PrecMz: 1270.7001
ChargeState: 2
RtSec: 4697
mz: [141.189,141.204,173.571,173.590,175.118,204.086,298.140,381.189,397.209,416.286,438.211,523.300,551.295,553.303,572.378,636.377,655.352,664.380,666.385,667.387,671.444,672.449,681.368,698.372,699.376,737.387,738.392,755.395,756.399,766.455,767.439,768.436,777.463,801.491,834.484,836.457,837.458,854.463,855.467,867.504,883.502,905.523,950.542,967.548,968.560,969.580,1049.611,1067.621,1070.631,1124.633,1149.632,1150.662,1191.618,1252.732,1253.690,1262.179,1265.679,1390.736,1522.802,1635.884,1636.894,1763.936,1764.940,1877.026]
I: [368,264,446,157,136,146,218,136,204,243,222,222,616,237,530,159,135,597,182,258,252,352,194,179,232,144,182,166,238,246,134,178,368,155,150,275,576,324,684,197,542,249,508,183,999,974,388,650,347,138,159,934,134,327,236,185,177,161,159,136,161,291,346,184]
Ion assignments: 175.118 y1; 381.189 b4; 397.209 int LPGE; 438.211 b5; 523.300 a6; 551.295 b6; 664.380 b7; 768.436 y7-H2O; 777.463 b8; 834.484 b9; 883.502 y8; 905.523 b10; 1150.662 y11; 1262.179 parent-NH3++; 1265.679 y12; 1390.736 b14; 1522.802 y14; 1635.884 y15; 1636.894 y15 isotope; 1763.936 y17; 1764.940 y17 isotope; 1877.026 y18
Top candidate: AATHGLILGALQEDGPLPGELAQLR (very strong, 99%)
Mods: none; Molecular formula: C112H186N32O35; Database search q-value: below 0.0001; From protein: RUS family member 1 (Rusf1, A0A0R4J0B5); Organism: Mus musculus; Residues whose order the peaks leave open: A1-H4, Q12-E13, G15-L17, P18-L24

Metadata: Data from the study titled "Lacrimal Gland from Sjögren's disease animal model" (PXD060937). Sampled organism(s): Mus musculus. The digesting enzyme was trypsin. These are HCD spectra acquired on Orbitrap Fusion ETD.